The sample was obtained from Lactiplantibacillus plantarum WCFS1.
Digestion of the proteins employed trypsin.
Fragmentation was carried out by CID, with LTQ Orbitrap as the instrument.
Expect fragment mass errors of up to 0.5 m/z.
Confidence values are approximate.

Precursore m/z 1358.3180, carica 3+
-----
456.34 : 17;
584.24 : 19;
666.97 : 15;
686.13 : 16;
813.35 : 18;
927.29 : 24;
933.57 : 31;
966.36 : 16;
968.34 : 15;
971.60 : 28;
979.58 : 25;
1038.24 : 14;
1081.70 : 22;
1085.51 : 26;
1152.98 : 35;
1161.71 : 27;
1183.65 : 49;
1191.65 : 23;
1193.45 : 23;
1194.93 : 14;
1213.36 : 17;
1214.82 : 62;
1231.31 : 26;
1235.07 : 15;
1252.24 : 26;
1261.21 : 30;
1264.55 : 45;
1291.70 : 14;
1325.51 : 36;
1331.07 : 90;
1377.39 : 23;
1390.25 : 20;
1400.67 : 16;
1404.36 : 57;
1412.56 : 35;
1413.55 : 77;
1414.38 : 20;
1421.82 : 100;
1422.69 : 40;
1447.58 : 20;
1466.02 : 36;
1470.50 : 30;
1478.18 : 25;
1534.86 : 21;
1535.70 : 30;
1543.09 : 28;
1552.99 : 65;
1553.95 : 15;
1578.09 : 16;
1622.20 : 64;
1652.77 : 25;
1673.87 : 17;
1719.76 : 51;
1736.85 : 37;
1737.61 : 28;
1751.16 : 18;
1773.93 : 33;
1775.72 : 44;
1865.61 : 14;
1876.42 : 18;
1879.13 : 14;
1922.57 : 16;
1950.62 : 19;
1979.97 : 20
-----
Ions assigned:
ion	m/z
y11+	1264.55
y13+ +SN	1466.02
y14+ +S	1552.99
y16+ +VV	1751.16
y17++ +D	933.57
y22++	1191.65
y26++	1421.82
y28++ +EL	1543.09
y30++ +SA	1622.20
y32++ +TE	1736.85
y35++ +ANW	1922.57
b23++	1261.21
b9-H2O+	971.60
b15-H2O+	1673.87
b23-H2O++	1252.24
y14+ iso1	1553.95
Assignment: QTANWTESAELPTM[Oxidation]DISKSTDVVSSNALNNTNEGLYR
Confidence: 90%
Formula: C170H270N48O66S
Mass error: +8.7 ppm
Explained intensity: 30%
Backbone bonds with an ion: 11 of 36
From protein: Oligopeptide ABC transporter, substrate binding protein (oppA, F9UN51)
Organism: Lactiplantibacillus plantarum
Measured neutral mass: 4071.932 Da